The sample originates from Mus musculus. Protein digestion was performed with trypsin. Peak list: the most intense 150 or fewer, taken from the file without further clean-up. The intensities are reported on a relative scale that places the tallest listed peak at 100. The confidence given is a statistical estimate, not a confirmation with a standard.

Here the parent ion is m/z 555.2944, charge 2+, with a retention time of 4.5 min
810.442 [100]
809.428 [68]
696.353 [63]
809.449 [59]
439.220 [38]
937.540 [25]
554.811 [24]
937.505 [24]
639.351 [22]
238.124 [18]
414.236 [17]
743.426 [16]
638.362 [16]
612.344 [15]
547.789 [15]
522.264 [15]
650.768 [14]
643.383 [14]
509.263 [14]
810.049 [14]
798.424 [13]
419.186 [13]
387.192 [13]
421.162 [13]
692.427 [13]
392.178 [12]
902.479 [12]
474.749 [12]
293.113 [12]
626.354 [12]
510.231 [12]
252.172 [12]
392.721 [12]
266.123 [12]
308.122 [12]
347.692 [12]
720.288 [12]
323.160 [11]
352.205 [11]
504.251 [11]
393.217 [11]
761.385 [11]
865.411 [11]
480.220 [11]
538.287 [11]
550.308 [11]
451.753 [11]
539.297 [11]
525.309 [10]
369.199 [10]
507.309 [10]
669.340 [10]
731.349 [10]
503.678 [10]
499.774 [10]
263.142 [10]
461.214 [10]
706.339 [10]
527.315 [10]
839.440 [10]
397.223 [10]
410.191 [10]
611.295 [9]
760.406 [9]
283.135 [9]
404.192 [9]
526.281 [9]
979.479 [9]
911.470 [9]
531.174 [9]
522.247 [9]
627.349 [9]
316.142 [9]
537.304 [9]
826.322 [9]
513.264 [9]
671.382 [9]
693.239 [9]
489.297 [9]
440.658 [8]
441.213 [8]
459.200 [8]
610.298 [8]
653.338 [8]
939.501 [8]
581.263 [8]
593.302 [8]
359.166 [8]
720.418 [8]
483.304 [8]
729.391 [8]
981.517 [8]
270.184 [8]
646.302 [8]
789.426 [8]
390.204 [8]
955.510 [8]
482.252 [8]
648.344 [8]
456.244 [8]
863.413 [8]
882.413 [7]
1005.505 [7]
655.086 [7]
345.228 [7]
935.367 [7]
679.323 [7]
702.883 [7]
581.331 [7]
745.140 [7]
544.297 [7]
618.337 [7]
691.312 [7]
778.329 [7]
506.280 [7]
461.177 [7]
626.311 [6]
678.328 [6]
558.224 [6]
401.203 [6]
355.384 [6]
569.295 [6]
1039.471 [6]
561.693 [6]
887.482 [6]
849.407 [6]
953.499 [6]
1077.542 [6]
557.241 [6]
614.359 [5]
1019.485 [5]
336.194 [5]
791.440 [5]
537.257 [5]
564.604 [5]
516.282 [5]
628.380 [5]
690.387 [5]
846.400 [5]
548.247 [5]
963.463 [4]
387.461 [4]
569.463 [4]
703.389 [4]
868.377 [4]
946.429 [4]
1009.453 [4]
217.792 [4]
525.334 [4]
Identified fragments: 283.14 b2-H2O+; 336.19 b6++; 414.24 b3+; 439.22 y3+; 482.25 b8++; 538.29 y4+; 643.38 a6+; 671.38 b6+; 679.32 y6-NH3+; 696.35 y6+; 791.44 y7-H2O+; 809.45 y7+; 937.54 y8+; 963.46 b8+
Rank 1: [+57.0215]-DKLGTVYEK 0.65; D[+57.0215]KLGTVYEK 0.20
Localization is not certain.
Protein's organism: Mus musculus